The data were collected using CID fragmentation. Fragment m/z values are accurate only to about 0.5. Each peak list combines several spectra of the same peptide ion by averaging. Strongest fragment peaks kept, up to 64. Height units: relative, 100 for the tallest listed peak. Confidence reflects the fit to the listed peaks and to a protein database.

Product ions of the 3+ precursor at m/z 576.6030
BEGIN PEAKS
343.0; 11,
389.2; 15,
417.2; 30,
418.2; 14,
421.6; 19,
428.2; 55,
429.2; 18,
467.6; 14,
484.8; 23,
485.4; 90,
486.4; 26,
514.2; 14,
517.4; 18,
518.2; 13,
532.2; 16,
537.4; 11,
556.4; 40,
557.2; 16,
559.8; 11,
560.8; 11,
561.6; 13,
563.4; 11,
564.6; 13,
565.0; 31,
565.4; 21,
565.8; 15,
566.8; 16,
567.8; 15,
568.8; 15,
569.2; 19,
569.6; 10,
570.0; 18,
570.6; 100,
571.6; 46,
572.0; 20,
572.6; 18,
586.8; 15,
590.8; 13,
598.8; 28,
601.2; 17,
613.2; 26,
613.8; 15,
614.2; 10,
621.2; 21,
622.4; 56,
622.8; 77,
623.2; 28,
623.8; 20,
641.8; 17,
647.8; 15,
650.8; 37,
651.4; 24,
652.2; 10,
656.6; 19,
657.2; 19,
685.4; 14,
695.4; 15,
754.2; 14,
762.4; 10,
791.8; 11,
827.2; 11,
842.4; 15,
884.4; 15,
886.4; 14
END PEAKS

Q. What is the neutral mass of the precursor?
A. 1726.787 Da. Working: subtract the proton mass 1.00728 from the m/z, then multiply by 3.

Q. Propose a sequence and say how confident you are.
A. FGIVDYM[Oxidation]SDQAGPPSK
How sure: near certain, 99%

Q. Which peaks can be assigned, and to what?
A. 417.2 = b_4; 428.2 = y_4; 429.2 = y_4 13C; 485.4 = y_5; 486.4 = y_5 13C; 517.4 = y_10^2; 532.2 = b_5; 556.4 = y_6; 570.6 = precursor-18^3; 586.8 = b_10^2; 598.8 = y_11^2; 622.4 = b_11^2; 650.8 = b_12^2; 695.4 = b_6; 762.4 = y_14^2; 842.4 = b_7; 886.4 = y_9

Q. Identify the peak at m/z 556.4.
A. m/z 556.4 is assigned as y_6, that is, the last 6 residues (AGPPSK), charge 1+.

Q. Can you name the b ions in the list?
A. b4, b5, b6, b7, b10, b11 and b12.